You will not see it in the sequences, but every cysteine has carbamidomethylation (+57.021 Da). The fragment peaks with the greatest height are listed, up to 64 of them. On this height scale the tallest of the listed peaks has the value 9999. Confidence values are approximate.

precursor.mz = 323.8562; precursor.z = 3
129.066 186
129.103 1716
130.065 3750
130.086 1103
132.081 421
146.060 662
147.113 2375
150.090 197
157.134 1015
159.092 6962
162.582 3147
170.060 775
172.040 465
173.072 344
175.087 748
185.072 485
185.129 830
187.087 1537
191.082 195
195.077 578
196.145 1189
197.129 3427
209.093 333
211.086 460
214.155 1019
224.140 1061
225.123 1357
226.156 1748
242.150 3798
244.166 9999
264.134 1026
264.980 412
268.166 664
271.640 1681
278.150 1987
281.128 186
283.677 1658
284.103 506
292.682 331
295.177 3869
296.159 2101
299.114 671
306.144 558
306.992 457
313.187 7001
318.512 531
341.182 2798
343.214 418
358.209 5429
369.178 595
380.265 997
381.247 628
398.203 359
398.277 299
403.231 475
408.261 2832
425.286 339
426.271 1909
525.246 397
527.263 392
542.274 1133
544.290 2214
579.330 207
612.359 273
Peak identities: 147.113 is y1 +K, 244.166 is y2 +P, 358.209 is y3 +N, 544.290 is y4 +W, 242.150 is b2 +QL, 313.187 is b3 +A, 426.271 is b4 +L, 129.103 is y1-H2O, 130.086 is y1-NH3, 226.156 is y2-H2O, 341.182 is y3-NH3, 527.263 is y4-NH3, 264.134 is y4-NH3^2, 224.140 is b2-H2O, 225.123 is b2-NH3, 295.177 is b3-H2O, 296.159 is b3-NH3, 408.261 is b4-H2O, 214.155 is a2, 398.277 is a4, 157.134 is internal LA-CO, 185.129 is internal LA, 159.092 is immonium W
Suggested sequence: QLALWNPK
Conf.: 0.99
Molecular formula: C46H72N12O11; Calculated mass: 968.5444 Da; Precursor error: +2.5 ppm; Backbone bonds with an ion: 6 of 7; Source protein: Coronin-1C (CORO1C, Q9ULV4); Species: Homo sapiens

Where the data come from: Sample origin: Homo sapiens. Cleaved with trypsin. The data were collected using HCD fragmentation.